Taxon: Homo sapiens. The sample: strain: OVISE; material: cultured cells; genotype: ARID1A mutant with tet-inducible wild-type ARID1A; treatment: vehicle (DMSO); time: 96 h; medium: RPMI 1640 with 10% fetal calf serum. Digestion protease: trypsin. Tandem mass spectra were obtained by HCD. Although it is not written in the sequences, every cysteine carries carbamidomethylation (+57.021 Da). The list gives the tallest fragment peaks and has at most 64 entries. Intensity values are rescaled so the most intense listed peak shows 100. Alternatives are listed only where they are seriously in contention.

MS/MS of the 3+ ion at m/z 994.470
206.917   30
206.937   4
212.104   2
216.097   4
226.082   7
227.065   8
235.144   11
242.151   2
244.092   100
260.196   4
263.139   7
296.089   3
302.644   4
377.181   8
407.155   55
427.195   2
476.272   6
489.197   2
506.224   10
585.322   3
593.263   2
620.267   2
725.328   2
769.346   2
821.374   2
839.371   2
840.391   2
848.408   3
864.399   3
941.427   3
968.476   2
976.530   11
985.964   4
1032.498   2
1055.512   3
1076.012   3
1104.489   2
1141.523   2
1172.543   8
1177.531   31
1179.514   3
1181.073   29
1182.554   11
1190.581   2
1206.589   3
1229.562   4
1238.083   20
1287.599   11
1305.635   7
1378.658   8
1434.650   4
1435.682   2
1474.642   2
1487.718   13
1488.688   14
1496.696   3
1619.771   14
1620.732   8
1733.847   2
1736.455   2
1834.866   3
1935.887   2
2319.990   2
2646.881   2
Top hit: DQYVNPNSQTTLGQEKPSEQEMSEIK isolated at M+1, probability 0.90
Formula: C124H198N34O49S
Bonds covered: 9 of 25
Protein: Brefeldin A-inhibited guanine nucleotide-exchange protein 1 (ARFGEF1, Q9Y6D6)
Residues: 629-654
Organism: Homo sapiens
Residues the ladder does not order: D1-Q2, P6-L12, G13-E15, P17-M22, S23-E24, I25-K26
Identified fragments:
206.917   30 <unknown>
206.937   4 <unknown>
212.104   2 <internal NP>
216.097   4 <a2>
226.082   7 <b2-18>
227.065   8 <b2-17>
235.144   11 <internal YV-28>
242.151   2 <unknown>
244.092   100 <b2>
260.196   4 <y2>
263.139   7 <internal YV>
296.089   3 <unknown>
302.644   4 <unknown>
377.181   8 <internal YVN>
407.155   55 <b3>
427.195   2 <internal PNSQ>
476.272   6 <y4>
489.197   2 <b4-17>
506.224   10 <b4>
585.322   3 <unknown>
593.263   2 <unknown>
620.267   2 <b5>
725.328   2 <unknown>
769.346   2 <unknown>
821.374   2 <unknown>
839.371   2 <unknown>
840.391   2 <unknown>
848.408   3 <unknown>
864.399   3 <unknown>
941.427   3 <unknown>
968.476   2 <unknown>
976.530   11 <unknown>
985.964   4 <b18-17^2+>
1032.498   2 <unknown>
1055.512   3 <unknown>
1076.012   3 <unknown>
1104.489   2 <unknown>
1141.523   2 <unknown>
1172.543   8 <y21-17^2+>
1177.531   31 <y10>
1179.514   3 <unknown>
1181.073   29 <y21^2+>
1182.554   11 <unknown>
1190.581   2 <unknown>
1206.589   3 <unknown>
1229.562   4 <y22-17^2+>
1238.083   20 <y22^2+>
1287.599   11 <unknown>
1305.635   7 <y11>
1378.658   8 <unknown>
1434.650   4 <unknown>
1435.682   2 <unknown>
1474.642   2 <unknown>
1487.718   13 <unknown>
1488.688   14 <unknown>
1496.696   3 <unknown>
1619.771   14 <y14>
1620.732   8 <unknown>
1733.847   2 <unknown>
1736.455   2 <unknown>
1834.866   3 <unknown>
1935.887   2 <unknown>
2319.990   2 <unknown>
2646.881   2 <unknown>